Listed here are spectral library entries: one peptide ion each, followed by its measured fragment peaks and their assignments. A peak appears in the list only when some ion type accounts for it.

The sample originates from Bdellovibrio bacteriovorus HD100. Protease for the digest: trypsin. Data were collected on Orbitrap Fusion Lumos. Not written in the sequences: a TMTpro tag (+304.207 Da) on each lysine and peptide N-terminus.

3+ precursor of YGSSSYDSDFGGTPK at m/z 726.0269
120.081	19	imm(F)
136.075	14	imm(Y)
205.097	3	int FG
216.098	3	int GGT
274.689	21	y2^2+
279.097	6	int YD
300.082	4	int DSD-H2O
305.214	6	tag ion
316.208	3	y3-H2O^2+
318.093	3	int DSD
344.718	5	y4-H2O^2+
366.129	5	int SYD
446.763	2	y6-H2O^2+
451.319	25	y1
468.277	12	b1
481.154	2	int YDSD
525.297	7	b2
548.371	100	y2
584.337	1	a3
594.319	1	b3-H2O
612.330	13	b3
649.418	3	y3
671.366	3	a4
681.351	7	b4-H2O
688.431	4	y4-H2O
699.361	16	b4
706.439	7	y4
745.450	6	y5-H2O
763.461	12	y5
768.382	17	b5-H2O
786.393	27	b5
892.519	1	y6-H2O
910.532	1	y6
921.459	4	a6
931.445	4	b6-H2O
949.458	8	b6
1064.483	12	b7
1133.509	1	b8-H2O
1151.520	3	b8
1248.535	2	b9-H2O
1266.541	20	b9
How sure: near certain

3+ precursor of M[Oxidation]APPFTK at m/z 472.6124
305.215	12	tag ion
389.744	4	y4-H2O^2+
447.274	8	y5^2+
451.319	24	y1
452.249	49	b1
459.289	17	b2-CH4SO
495.292	13	a2
523.286	100	b2
552.366	35	y2
699.434	13	y3
778.478	5	y4-H2O
796.485	16	y4
How sure: near certain

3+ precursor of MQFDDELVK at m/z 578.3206
120.080	14	imm(F)
231.061	6	int DD
245.077	10	int DE
263.102	7	int FD
305.214	8	tag ion
378.130	9	int FDD
408.259	4	a1
436.254	36	b1
451.319	100	y1
550.387	72	y2
564.313	52	b2
663.473	6	y3
683.388	6	a3
711.380	12	b3
826.408	15	b4
941.433	28	b5
1042.487	9	a6
1070.479	35	b6
1183.552	5	b7
How sure: near certain